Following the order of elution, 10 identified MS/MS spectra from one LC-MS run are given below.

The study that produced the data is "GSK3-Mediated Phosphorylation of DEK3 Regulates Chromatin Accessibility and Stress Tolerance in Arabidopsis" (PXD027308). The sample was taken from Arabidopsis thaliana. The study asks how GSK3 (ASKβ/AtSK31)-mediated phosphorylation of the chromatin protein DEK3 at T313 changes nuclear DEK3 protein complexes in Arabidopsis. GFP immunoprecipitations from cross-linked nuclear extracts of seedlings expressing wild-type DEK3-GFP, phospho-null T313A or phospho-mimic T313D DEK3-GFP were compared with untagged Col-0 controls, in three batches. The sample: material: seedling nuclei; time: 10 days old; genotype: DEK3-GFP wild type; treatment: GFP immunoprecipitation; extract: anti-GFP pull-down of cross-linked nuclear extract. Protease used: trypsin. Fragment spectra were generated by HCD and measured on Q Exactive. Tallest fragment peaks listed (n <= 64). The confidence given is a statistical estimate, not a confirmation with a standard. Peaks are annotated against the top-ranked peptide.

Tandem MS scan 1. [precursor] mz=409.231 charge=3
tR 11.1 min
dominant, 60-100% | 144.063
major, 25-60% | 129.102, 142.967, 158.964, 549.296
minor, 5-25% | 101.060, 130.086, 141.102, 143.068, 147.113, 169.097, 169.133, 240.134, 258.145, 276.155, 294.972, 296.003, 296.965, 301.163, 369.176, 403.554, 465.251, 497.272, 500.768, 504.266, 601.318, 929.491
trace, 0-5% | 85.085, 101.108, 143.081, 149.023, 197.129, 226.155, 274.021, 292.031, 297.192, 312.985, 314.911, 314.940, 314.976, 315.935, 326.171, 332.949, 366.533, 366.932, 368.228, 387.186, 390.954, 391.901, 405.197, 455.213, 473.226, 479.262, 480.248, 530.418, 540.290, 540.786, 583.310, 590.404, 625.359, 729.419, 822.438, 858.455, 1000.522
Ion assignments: y1 at 147.113, y2 at 276.155, y3 at 405.197, y4 at 504.266, y5 at 601.318, y5++ at 301.163, y6 at 729.419, y7 at 858.455, y8 at 929.491, y8++ at 465.251, y9 at 1000.522, y9++ at 500.768, y10++ at 549.296, y10+++ at 366.533, b2 at 226.155, b3 at 297.192, b4 at 368.228, b5 at 497.272, b10++ at 540.290, y1-H2O at 129.102, y1-NH3 at 130.086, y2-H2O at 258.145, y3-H2O at 387.186, y5-H2O at 583.310, y10-NH3++ at 540.786, b5-H2O at 479.262, b5-NH3 at 480.248, b5-H2O++ at 240.134, a1 at 101.108, p-NH3+++ at 403.554, int. PVE at 326.171, int. PAAE at 369.176, int. PVEE at 455.213
Proposed sequence: KPAAEKPVEEK
Assignment confidence: very high
Chemical formula: C54H92N14O18 | Calculated monoisotopic mass: 1224.6714 Da | Protein's organism: Arabidopsis thaliana | Residues whose order the peaks leave open: none

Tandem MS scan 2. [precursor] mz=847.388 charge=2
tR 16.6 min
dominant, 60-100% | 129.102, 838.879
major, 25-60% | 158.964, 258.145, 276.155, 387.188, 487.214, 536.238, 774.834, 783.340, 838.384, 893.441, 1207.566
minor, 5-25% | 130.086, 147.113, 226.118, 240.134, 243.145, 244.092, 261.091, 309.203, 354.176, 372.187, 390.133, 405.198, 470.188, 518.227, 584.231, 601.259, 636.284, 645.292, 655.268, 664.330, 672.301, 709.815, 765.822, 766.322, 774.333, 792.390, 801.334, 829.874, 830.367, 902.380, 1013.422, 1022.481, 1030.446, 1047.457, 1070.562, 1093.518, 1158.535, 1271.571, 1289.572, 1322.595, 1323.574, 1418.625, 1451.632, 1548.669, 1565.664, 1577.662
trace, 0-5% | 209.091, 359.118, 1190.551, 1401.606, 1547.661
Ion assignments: y1 at 147.113, y2 at 276.155, y3 at 405.198, y4 at 536.238, y5 at 664.330, y6 at 792.390, y7 at 893.441, y8 at 1022.481, y9 at 1093.518, y10 at 1207.566, y11 at 1322.595, y12 at 1451.632, y13 at 1565.664, y13++ at 783.340, b2 at 243.145, b3 at 372.187, b4 at 487.214, b5 at 601.259, b6 at 672.301, b7 at 801.334, b8 at 902.380, b9 at 1030.446, b10 at 1158.535, b11 at 1289.572, b11++ at 645.292, b12 at 1418.625, b12++ at 709.815, b13 at 1547.661, b13++ at 774.333, y1-H2O at 129.102, y1-NH3 at 130.086, y2-H2O at 258.145, y3-H2O at 387.188, y4-H2O at 518.227, y13-NH3++ at 774.834, b2-NH3 at 226.118, b3-H2O at 354.176, b4-NH3 at 470.188, b5-NH3 at 584.231, b6-NH3 at 655.268, b9-NH3 at 1013.422, b11-H2O at 1271.571, b11-H2O++ at 636.284, b12-NH3 at 1401.606, b13-NH3++ at 765.822, p-H2O++ at 838.384, p-NH3++ at 838.879, int. NE at 244.092, int. ME at 261.091, int. NED at 359.118, int. MEE at 390.133
Proposed sequence: KNEDNAETQKMEEK
Assignment confidence: very high
Chemical formula: C67H112N20O29S | Calculated monoisotopic mass: 1692.7625 Da | Residues whose order the peaks leave open: none

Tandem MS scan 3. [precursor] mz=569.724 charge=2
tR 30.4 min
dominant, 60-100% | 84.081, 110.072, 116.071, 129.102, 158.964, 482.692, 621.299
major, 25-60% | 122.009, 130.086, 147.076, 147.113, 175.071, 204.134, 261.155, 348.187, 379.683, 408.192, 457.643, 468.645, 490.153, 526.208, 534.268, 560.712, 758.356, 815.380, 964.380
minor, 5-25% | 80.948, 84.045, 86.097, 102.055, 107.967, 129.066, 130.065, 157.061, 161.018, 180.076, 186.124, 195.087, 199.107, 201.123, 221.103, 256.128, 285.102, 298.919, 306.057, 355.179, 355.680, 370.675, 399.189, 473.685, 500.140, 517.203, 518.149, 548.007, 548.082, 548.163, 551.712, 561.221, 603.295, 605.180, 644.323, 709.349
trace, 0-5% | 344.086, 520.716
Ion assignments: y1 at 147.113, y2 at 204.134, y3 at 261.155, y4 at 348.187, y5 at 534.268, y6 at 621.299, y7 at 758.356, y7++ at 379.683, y8 at 815.380, y8++ at 408.192, y9 at 964.380, y9++ at 482.692, y10++ at 526.208, b2 at 175.071, b5 at 518.149, b6 at 605.180, y1-H2O at 129.102, y1-NH3 at 130.086, y2-H2O at 186.124, y7-H2O++ at 370.675, y8-H2O++ at 399.189, y9-H2O++ at 473.685, y10-H2O++ at 517.203, b2-H2O at 157.061, b3-H2O at 306.057, b5-H2O at 500.140, a2 at 147.076, a5 at 490.153, int. GH at 195.087, int. C[+45.9877]GH at 344.086, Imm-K-NH3 at 84.081, Imm-H at 110.072
Proposed sequence: SSC[+45.9877]GHSWSGGK
Assignment confidence: high
Protein's organism: Homo sapiens

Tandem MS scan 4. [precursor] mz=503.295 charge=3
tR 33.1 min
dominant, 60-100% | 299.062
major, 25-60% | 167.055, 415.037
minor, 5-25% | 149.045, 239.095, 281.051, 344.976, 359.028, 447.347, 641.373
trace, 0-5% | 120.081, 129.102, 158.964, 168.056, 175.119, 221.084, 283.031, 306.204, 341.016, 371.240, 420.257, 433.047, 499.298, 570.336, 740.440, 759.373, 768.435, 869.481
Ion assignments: y1 at 175.119, y3 at 371.240, y4 at 499.298, y5 at 570.336, y6 at 641.373, y7 at 740.440, y8 at 869.481, b7 at 768.435
Proposed sequence: GRKPTVEVAAQPVR
Assignment confidence: high
Chemical formula: C65H114N22O19 | Calculated monoisotopic mass: 1506.8631 Da | Residues whose order the peaks leave open: G1-V6, P12-V13

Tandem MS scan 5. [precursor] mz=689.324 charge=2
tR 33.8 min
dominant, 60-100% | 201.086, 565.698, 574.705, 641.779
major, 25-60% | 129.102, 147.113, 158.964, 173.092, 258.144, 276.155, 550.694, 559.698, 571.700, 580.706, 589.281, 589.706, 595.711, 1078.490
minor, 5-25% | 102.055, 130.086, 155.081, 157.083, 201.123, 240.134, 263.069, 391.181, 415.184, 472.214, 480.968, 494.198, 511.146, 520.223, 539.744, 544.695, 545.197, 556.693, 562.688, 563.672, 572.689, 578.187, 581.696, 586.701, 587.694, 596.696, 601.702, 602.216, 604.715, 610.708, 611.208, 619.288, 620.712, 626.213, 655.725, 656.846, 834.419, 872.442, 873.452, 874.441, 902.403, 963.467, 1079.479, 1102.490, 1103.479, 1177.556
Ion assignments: y1 at 147.113, y2 at 276.155, y3 at 391.181, y4 at 520.223, y5 at 619.288, y7 at 834.419, y8 at 963.467, y9 at 1078.490, y9++ at 539.744, y10 at 1177.556, y10++ at 589.281, b2 at 201.086, b4 at 415.184, b10 at 1102.490, y1-H2O at 129.102, y1-NH3 at 130.086, y2-H2O at 258.144, a2 at 173.092, Imm-E at 102.055
Proposed sequence: AEVDESKVEDEK
Assignment confidence: very high
Chemical formula: C56H92N14O26 | Calculated monoisotopic mass: 1376.6307 Da | Residues whose order the peaks leave open: A1-E2, S6-K7

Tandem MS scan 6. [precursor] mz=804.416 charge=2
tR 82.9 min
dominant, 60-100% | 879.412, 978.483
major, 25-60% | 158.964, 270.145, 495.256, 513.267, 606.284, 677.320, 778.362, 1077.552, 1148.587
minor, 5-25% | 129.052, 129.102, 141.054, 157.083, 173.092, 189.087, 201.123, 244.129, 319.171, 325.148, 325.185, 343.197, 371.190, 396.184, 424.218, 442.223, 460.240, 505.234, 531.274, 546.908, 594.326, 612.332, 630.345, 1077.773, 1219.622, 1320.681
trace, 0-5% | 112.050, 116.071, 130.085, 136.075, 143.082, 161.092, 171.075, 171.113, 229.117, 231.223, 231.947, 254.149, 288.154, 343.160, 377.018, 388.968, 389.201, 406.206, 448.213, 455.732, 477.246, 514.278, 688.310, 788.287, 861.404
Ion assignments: y3 at 319.171, y4 at 448.213, y5 at 505.234, y6 at 606.284, y7 at 677.320, y8 at 778.362, y9 at 879.412, y10 at 978.483, y11 at 1077.552, y12 at 1148.587, y13 at 1219.622, y14 at 1320.681, b2 at 189.087, b3 at 288.154, b4 at 389.201, b5 at 460.240, b6 at 531.274, b7 at 630.345, y9-H2O at 861.404, b2-H2O at 171.075, b3-H2O at 270.145, b4-H2O at 371.190, b5-H2O at 442.223, b6-H2O at 513.267, b7-H2O at 612.332, a2 at 161.092, int. AA at 143.082, int. AV at 171.113, int. TA at 173.092, int. TV at 201.123, int. TAA at 244.129, int. VTAA at 343.197
Proposed sequence: STVTAAVVTTATGEGSR
Assignment confidence: very high
Chemical formula: C65H114N20O27 | Calculated monoisotopic mass: 1606.8162 Da | Residues whose order the peaks leave open: S1-T2, G15-R17

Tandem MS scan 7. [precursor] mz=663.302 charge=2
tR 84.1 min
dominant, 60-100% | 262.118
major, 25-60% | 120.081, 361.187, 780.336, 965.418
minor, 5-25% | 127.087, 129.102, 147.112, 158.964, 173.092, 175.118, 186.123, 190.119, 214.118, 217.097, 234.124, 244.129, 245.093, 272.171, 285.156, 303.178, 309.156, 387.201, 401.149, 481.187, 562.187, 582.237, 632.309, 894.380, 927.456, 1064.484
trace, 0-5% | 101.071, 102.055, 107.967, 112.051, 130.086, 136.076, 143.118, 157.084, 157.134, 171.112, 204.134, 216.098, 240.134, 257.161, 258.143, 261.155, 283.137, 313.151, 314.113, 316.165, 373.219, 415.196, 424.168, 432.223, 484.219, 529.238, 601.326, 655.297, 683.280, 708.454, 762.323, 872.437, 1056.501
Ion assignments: y1 at 147.112, y3 at 424.168, y4 at 481.187, y5 at 582.237, y6 at 683.280, y7 at 780.336, y8 at 894.380, y9 at 965.418, y10 at 1064.484, b2 at 262.118, b3 at 361.187, b4 at 432.223, y1-H2O at 129.102, y1-NH3 at 130.086, y2-H2O at 257.161, y2-NH3 at 258.143, y7-H2O at 762.323, b2-NH3 at 245.093, b4-NH3 at 415.196, b5-NH3 at 529.238, a2 at 234.124, int. VA-CO at 143.118, int. VA at 171.112, int. NV-CO at 186.123, int. NV at 214.118, int. ANP at 283.137, int. NVA at 285.156, int. NPT at 313.151, Imm-Q at 101.071, Imm-F at 120.081
Proposed sequence: FNVANPTTGC[+45.9877]QK
Assignment confidence: high

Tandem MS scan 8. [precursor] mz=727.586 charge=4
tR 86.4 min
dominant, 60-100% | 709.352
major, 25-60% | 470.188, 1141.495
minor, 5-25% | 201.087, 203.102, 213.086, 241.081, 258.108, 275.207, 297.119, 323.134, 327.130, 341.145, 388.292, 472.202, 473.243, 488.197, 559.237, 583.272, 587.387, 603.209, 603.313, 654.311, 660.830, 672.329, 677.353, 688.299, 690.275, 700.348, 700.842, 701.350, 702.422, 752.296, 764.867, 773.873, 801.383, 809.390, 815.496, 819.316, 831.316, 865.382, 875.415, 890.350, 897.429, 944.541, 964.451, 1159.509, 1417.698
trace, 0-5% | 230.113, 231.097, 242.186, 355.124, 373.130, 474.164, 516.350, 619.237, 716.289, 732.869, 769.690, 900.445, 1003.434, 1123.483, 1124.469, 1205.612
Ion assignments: y2 at 275.207, y3 at 388.292, y4 at 516.350, y5 at 587.387, y7 at 815.496, y8 at 944.541, y10 at 1205.612, y10++ at 603.313, y11++ at 660.830, y12 at 1417.698, y12++ at 709.352, y12+++ at 473.243, y13++ at 773.873, y14++ at 809.390, y20+++ at 769.690, b2 at 231.097, b4 at 488.197, b10 at 1159.509, y12-CH4SO++ at 677.353, y12-H2O++ at 700.348, y12-NH3++ at 700.842, y13-H2O++ at 764.867, b2-H2O at 213.086, b3-H2O at 341.145, b4-H2O at 470.188, b5-H2O at 583.272, b6-H2O at 654.311, b8-H2O at 897.429, b10-H2O at 1141.495, a2 at 203.102, int. AE at 201.087, int. TQ at 230.113, int. IK at 242.186, int. QE at 258.108, int. PDN at 327.130, int. PDNM[Oxidation] at 474.164, int. PDNM[Oxidation]E at 603.209, int. PDNM[Oxidation]EI at 716.289, y12-NH3++ iso1 at 701.350
Proposed sequence: ETQELAKDEDMAEPDNM[Oxidation]EIDAQIKK
Assignment confidence: very high
Chemical formula: C119H195N31O49S2 | Calculated monoisotopic mass: 2906.3161 Da | Residues whose order the peaks leave open: E1-T2, Q3-E4, A6-D10, N16-M17, I19-D20

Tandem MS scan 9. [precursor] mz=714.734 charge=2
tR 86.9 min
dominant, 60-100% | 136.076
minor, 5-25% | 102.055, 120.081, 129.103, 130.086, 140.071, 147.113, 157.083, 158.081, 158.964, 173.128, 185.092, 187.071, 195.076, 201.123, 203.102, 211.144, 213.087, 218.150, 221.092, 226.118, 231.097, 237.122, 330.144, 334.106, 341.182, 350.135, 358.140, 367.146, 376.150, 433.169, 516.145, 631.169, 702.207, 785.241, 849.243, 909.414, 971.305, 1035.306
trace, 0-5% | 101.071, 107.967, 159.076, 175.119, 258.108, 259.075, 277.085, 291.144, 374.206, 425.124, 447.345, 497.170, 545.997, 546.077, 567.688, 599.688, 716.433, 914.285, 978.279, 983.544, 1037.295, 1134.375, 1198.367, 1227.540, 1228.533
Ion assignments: y1 at 147.113, y2 at 218.150, y3 at 367.146, y4 at 516.145, y5 at 631.169, y6 at 702.207, y7 at 849.243, y7++ at 425.124, y8 at 978.279, y9 at 1035.306, y10 at 1198.367, y10++ at 599.688, b2 at 231.097, y1-H2O at 129.103, y1-NH3 at 130.086, y2-NH3 at 201.123, y7-CH4SO at 785.241, y8-CH4SO at 914.285, y9-CH4SO at 971.305, y10-CH4SO at 1134.375, y10-CH4SO++ at 567.688, b2-H2O at 213.087, b3-H2O at 376.150, b4-H2O at 433.169, a1 at 102.055, a2 at 203.102, int. GE-CO at 159.076, int. GE at 187.071, int. YG at 221.092, int. EM[+15.9949]-H2O at 259.075, int. EM[+15.9949] at 277.085, int. GEM[+15.9949] at 334.106, int. YGE at 350.135, int. YGEM[+15.9949] at 497.170, Imm-Y at 136.076
Proposed sequence: ETYGEM[+15.9949]ADC[+45.9877]C[+45.9877]AK
Assignment confidence: high
Protein's organism: Homo sapiens

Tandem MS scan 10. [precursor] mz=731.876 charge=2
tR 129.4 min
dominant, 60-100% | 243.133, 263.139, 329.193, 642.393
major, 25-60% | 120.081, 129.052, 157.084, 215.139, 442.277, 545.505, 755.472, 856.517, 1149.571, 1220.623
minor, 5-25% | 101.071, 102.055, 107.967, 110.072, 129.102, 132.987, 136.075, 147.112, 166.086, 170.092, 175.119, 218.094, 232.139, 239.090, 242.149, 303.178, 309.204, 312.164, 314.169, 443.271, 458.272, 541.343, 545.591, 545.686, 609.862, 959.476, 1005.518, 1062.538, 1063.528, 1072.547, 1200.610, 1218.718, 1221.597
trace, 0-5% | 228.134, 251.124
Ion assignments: y1 at 175.119, y2 at 232.139, y3 at 329.193, y4 at 442.277, y5 at 541.343, y6 at 642.393, y7 at 755.472, y8 at 856.517, y9 at 1005.518, y10 at 1062.538, y11 at 1149.571, y12 at 1220.623, b2 at 243.133, b3 at 314.169, y3-NH3 at 312.164, a2 at 215.139, Imm-E at 102.055
Proposed sequence: LEASGC[+45.9877]TLTVLPGR
Assignment confidence: high